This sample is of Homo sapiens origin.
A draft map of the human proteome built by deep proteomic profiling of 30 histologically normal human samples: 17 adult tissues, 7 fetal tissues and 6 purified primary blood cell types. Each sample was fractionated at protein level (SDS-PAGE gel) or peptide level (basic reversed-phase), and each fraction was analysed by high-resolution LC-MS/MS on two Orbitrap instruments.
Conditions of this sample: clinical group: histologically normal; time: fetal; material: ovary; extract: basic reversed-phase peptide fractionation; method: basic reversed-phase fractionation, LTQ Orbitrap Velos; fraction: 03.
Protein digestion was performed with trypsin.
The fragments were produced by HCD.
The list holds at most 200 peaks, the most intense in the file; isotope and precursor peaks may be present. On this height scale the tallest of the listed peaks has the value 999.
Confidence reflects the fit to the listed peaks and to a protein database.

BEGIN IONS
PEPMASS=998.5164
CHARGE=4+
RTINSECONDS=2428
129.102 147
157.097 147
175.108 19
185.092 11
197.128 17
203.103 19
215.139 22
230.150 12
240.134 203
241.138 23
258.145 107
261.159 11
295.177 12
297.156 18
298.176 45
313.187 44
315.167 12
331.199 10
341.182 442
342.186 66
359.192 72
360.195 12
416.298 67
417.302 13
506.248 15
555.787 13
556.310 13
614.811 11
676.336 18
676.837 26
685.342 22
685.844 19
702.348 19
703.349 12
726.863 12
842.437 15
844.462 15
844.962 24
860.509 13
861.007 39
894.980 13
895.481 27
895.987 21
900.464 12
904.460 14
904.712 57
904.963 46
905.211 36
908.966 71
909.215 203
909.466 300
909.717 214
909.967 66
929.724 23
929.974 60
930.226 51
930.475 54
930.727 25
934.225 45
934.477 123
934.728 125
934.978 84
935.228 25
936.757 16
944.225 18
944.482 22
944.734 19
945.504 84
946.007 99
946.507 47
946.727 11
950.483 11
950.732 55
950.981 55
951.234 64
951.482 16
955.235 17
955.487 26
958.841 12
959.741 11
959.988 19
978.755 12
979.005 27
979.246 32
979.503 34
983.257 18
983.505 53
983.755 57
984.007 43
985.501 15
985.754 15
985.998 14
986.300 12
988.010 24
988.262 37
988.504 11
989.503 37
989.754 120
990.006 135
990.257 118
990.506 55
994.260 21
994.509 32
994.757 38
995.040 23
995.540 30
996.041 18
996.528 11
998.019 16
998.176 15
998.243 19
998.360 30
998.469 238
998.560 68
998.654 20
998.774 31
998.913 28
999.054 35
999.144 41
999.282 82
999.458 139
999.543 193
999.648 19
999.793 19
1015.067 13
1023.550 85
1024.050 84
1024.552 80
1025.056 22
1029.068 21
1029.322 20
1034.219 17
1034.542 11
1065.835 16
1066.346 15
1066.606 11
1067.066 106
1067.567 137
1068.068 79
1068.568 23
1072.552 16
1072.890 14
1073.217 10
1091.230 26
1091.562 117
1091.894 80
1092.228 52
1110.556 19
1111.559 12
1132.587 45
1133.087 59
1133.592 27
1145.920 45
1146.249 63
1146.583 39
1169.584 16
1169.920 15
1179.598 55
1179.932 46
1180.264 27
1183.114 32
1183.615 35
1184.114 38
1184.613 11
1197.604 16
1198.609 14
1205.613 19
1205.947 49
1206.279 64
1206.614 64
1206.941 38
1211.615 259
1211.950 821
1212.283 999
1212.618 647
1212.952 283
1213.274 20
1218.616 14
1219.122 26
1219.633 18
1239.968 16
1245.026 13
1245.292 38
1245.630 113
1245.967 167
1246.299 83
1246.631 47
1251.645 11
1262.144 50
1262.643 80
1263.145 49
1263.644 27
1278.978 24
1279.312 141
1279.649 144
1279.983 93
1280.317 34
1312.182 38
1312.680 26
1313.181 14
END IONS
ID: [Carbamyl]-LTTPTYGDLNHLVSATMSGVTTC[Carbamidomethyl]LRFPGQLNADLRK 0.90
Mods: carbamylation on the N-terminus and carbamidomethylation on C23
Elemental formula: C172H280N50O55S2
Calculated monoisotopic mass: 3990.0092 Da
Error: +6.8 ppm
Measured neutral mass: 3990.036 Da
Peaks accounted for: 129.102 a1, 157.097 b1, 230.150 a2, 240.134 b2-H2O, 241.138 b2-H2O 13C, 258.145 b2, 331.199 a3, 341.182 b3-H2O, 342.186 b3-H2O 13C, 359.192 b3, 360.195 b3 13C, 416.298 y3, 417.302 y3 13C, 556.310 y10 2+, 676.336 b12-H2O 2+, 676.837 b12-H2O 2+ 13C, 685.342 b12 2+, 685.844 b12 2+ 13C, 702.348 b6-H2O, 703.349 b6-H2O 13C, 844.462 y14 2+, 844.962 y14 2+ 13C, 894.980 y15 2+, 895.481 y15 2+ 13C, 895.987 y15 2+ 13C2, 908.966 y33 4+, 909.215 y33 4+ 13C, 909.466 y33 4+ 13C2, 909.717 y33 4+ 13C3, 934.225 y34 4+, 934.477 y34 4+ 13C, 934.728 y34 4+ 13C2, 934.978 y34 4+ 13C3, 945.504 y16 2+, 946.007 y16 2+ 13C, 946.507 y16 2+ 13C2, 994.260 precursor-NH3 4+, 994.509 precursor-NH3 4+ 13C, 994.757 precursor-NH3 4+ 13C2, 995.040 y17 2+, 995.540 y17 2+ 13C, 996.041 y17 2+ 13C2, 1023.550 y18 2+, 1024.050 y18 2+ 13C, 1024.552 y18 2+ 13C2, 1025.056 y18 2+ 13C3, 1067.066 y19 2+, 1067.567 y19 2+ 13C, 1068.068 y19 2+ 13C2, 1068.568 y19 2+ 13C3, 1091.230 y30 3+, 1132.587 y20 2+, 1133.087 y20 2+ 13C, 1133.592 y20 2+ 13C2, 1183.114 y21 2+, 1183.615 y21 2+ 13C, 1184.114 y21 2+ 13C2, 1184.613 y21 2+ 13C3, 1211.615 y33 3+, 1211.950 y33 3+ 13C, 1212.283 y33 3+ 13C2, 1212.618 y33 3+ 13C3, 1245.292 y34 3+, 1245.630 y34 3+ 13C, 1245.967 y34 3+ 13C2, 1246.299 y34 3+ 13C3, 1262.144 y23 2+, 1262.643 y23 2+ 13C, 1263.145 y23 2+ 13C2, 1263.644 y23 2+ 13C3, 1278.978 y35 3+